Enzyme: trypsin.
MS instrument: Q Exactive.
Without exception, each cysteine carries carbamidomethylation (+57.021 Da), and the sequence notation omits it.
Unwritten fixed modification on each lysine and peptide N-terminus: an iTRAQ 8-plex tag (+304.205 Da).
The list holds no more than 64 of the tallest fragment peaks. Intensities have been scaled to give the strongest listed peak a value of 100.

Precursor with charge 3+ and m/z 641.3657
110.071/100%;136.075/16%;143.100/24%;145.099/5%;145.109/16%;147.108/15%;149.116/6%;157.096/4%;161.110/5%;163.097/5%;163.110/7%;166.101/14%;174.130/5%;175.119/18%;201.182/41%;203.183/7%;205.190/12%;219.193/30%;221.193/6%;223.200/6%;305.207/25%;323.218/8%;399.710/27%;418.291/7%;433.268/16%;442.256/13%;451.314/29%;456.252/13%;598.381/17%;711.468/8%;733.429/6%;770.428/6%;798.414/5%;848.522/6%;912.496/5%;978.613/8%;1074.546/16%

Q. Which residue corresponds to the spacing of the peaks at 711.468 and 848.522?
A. The separation is 137.054, consistent with histidine (H) at residue mass 137.059.

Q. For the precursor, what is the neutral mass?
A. Using (m/z − 1.00728) × 3, the mass is 1921.075 Da.

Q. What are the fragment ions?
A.
- immonium H, 110.071
- immonium Y, 136.075
- b5²⁺, 399.710
- b1, 433.268
- y1, 451.314
- b6²⁺, 456.252
- y2, 598.381
- y3, 711.468
- b5, 798.414
- y4, 848.522
- b7, 1074.546

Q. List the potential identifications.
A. QHGGNLYHLFK (99%)

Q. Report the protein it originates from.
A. Intelectin (Q4U122), residues 189 to 199; it is shared, with other genes numbering 1.

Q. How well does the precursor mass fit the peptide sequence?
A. That is an error of -1.6 ppm, since the calculated m/z is 641.3667.

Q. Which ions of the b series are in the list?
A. b1, b5, b6 and b7.

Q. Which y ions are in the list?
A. y1, y2, y3 and y4.